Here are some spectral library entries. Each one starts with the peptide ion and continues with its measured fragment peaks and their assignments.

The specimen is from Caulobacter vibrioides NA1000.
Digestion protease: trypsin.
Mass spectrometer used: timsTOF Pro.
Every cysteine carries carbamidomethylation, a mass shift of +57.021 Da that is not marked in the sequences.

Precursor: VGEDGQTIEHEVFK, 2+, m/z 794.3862
294.176 0.013 y2
302.102 0.018
401.164 0.016 b4
458.184 0.017 b5
497.239 0.016
522.291 0.021 y4
567.237 0.015
586.233 0.010
586.255 0.018 b6
651.818 0.016 y11^2
659.354 0.024 y5
669.284 0.020 b7-H2O
687.291 0.010 b7
707.333 0.020 y12-H2O^2
716.351 0.017 y12^2
717.340 0.028
756.357 0.013
763.377 0.010
788.390 0.082 y6
800.364 0.013 b8
901.476 0.018 y7
1002.528 0.039 y8
1130.589 0.015 y9
1187.601 0.054 y10
1196.530 0.015
1302.633 0.034 y11
1488.692 0.051 y13
1569.746 0.068
1587.761 1.000 prec
Certainty: 99%

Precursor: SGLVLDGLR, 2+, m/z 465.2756
230.149 0.054 a3
244.127 0.013
251.101 0.015
258.141 0.043
258.148 0.012 b3
288.205 0.019 y2
296.683 0.027
310.187 0.023
326.206 0.016
328.191 0.034 y6-NH3^2
328.200 0.022 y3-NH3
329.225 0.016
335.648 0.025
345.228 0.068 y3
349.963 0.014
353.226 0.017
357.210 0.037 b4
357.219 0.016
359.215 0.012
367.233 0.016
372.178 0.017
375.196 0.015
384.156 0.013
386.160 0.020
397.254 0.012
425.217 0.028
427.215 0.013
442.235 0.019 y4-H2O
443.243 0.031
452.283 0.015 b5-H2O
456.262 0.029 prec-H2O^2
458.229 0.025
460.252 0.255 y4
477.210 0.013
478.276 0.013
492.330 0.015
494.306 0.015
495.194 0.015
513.302 0.021
516.324 0.012
537.322 0.017
555.327 0.016 y5-H2O
556.276 0.021
556.313 0.025 y5-NH3
572.356 0.012
573.336 1.000 y5
573.413 0.013
574.661 0.012
638.379 0.020
644.370 0.013
652.361 0.017
672.371 0.035
672.400 0.695 y6
673.438 0.015
675.383 0.017
686.424 0.039
704.399 0.014
730.435 0.023
785.485 0.060 y7
787.481 0.029
813.471 0.019
817.470 0.023
831.394 0.018
842.499 0.024 y8
Certainty: 99%